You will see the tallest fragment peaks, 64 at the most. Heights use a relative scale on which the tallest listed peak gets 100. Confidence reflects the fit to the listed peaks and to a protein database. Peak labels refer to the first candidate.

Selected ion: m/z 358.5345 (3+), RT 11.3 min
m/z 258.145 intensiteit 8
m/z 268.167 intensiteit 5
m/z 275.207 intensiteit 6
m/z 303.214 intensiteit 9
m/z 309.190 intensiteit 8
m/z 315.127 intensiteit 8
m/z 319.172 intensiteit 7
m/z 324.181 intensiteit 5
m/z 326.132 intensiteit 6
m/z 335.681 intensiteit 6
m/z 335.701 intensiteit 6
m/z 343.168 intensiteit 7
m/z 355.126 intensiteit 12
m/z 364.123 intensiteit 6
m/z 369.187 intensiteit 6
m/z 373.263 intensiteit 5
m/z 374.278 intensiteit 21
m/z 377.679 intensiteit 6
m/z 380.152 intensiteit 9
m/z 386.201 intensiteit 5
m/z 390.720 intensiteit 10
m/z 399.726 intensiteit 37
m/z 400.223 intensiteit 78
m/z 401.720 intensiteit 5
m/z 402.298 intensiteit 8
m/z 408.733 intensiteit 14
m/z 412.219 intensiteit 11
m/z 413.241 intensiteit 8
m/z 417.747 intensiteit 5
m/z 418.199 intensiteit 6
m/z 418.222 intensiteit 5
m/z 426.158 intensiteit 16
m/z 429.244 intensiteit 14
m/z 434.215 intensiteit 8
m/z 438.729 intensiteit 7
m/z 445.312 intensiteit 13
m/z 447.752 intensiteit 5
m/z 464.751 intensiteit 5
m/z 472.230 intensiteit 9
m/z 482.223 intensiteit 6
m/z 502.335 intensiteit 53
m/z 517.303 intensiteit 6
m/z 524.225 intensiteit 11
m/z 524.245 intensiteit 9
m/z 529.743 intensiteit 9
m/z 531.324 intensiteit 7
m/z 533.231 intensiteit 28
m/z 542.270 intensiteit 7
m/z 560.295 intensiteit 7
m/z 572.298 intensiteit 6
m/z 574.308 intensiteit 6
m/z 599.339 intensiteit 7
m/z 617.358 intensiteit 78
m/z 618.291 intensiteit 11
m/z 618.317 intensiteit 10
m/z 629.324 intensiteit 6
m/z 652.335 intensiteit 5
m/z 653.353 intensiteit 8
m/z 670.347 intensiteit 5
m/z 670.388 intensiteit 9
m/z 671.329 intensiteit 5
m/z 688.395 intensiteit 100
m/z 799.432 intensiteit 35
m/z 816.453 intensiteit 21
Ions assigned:
y_2 +KK: 275.207
y_3 +V: 374.278
y_4 +A: 445.312
y_5 +G: 502.335
y_6 +D: 617.358
y_6++: 309.190
y_7 +A: 688.395
y_8 +Q: 816.453
y_8++: 408.733
b_3 +SGL: 258.145
b_4 +Q: 386.201
y_7-H2O: 670.388
y_7-H2O++: 335.701
y_8-NH3: 799.432
y_8-H2O++: 399.726
y_8-NH3++: 400.223
internal QAD: 315.127
Putative IDs: {"SGLQADGAVKK": "99%"}
Calculated monoisotopic mass: 1072.5877 Da; Explained intensity: 58%; Cleavages seen: 7 of 10; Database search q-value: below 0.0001; Stretches of unproven order: S1-L3

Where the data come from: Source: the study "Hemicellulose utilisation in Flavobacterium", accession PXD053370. The analysed material came from Flavobacterium sp. F52. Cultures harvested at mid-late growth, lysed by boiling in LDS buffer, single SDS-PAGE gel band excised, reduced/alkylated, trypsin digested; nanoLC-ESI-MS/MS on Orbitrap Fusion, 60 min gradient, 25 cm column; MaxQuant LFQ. Sample details: strain: DSM2064 (UW101); material: whole cells; medium: minimal A medium with glucose. The sample was digested using trypsin. MS used: Orbitrap Fusion.